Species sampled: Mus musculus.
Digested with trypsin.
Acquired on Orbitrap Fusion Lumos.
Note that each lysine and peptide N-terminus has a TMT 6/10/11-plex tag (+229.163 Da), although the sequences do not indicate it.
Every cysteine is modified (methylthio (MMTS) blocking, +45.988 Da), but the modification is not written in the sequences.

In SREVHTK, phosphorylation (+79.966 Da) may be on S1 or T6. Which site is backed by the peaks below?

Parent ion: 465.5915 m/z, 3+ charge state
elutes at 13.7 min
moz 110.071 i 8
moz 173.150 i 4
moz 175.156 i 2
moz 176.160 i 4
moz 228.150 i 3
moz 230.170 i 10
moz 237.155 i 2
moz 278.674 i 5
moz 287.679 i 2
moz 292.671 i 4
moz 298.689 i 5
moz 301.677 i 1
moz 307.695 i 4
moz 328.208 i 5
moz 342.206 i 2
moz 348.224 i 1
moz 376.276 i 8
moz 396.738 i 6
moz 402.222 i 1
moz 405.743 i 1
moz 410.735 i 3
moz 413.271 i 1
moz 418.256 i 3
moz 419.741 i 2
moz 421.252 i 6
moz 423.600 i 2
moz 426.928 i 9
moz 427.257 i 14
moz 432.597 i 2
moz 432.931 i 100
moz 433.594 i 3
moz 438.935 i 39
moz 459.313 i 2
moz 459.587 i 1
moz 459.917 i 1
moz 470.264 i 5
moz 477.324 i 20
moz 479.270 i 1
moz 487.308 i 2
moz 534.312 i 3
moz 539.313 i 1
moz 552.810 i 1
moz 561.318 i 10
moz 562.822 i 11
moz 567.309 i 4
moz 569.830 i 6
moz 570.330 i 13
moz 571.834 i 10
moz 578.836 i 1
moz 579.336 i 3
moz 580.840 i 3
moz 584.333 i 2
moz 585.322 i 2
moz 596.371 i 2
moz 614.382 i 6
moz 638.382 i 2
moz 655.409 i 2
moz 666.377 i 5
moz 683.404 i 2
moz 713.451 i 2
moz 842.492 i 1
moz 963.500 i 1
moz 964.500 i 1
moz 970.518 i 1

There is a fit between y3²⁺ at 307.695, y2 at 477.324 and y3 at 614.382 and S1, and none between y3²⁺ at 307.695, y2 at 477.324 and y3 at 614.382 and T6. Answer: S1 (S[+79.9663]REVHTK).

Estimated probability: 99%
Peak labels: precursor-H3PO4³⁺ = 432.931, y2 = 477.324, tag ion = 230.170, y1 = 376.276, immonium H = 110.071, y3 = 614.382, y3-H2O²⁺ = 298.689, y3²⁺ = 307.695, b3-H3PO4²⁺ = 292.671, b5-H3PO4²⁺ = 410.735, b2-H3PO4²⁺ = 228.150, y4 = 713.451, b4-H3PO4²⁺ = 342.206, b3-H3PO4 = 584.333, y2-H2O = 459.313, y3-H2O = 596.371, b4-H3PO4 = 683.404, y4-H2O²⁺ = 348.224, precursor-NH3³⁺ = 459.917, precursor-H2O³⁺ = 459.587, y5 = 842.492